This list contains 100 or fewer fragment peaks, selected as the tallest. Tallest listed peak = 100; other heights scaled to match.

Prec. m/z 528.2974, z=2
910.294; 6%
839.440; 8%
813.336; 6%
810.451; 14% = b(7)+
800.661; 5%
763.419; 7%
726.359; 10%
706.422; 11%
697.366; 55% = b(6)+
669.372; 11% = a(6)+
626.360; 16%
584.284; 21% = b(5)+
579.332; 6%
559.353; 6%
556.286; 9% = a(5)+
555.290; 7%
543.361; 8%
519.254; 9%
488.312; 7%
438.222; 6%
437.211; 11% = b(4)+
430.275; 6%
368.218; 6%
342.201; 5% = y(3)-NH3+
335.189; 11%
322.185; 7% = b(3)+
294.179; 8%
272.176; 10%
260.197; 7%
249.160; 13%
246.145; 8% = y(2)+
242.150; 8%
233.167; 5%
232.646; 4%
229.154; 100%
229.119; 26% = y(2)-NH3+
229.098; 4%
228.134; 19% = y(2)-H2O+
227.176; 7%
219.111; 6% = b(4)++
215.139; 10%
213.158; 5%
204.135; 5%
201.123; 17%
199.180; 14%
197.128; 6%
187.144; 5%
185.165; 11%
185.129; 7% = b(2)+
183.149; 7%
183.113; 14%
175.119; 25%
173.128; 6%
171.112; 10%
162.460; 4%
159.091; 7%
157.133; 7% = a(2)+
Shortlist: {"ALHDFILQV": "very high"}
Formula: C50H78N12O13
Calculated mass: 1054.5811 Da
Precursor error: -0.8 ppm
Intensity explained: 31%
Bonds covered: 6 of 8
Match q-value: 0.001
From protein: Fructose-1,6-bisphosphatase/inositol-1-monophosphatase (suhB, O67791)
Location: 247-255
Specificity: one end was not made by the enzyme

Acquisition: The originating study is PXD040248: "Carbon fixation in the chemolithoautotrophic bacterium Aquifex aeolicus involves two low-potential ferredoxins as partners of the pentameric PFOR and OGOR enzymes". The sample originates from Aquifex aeolicus. The sample: strain: VF5; material: cells; medium: SME mineral medium with thiosulfate under H2/CO2; time: late exponential phase; extract: total protein extract (5% SDS), S-Trap digestion. Peptides were produced with trypsin as the protease. Instrument = Q Exactive; fragmentation = HCD.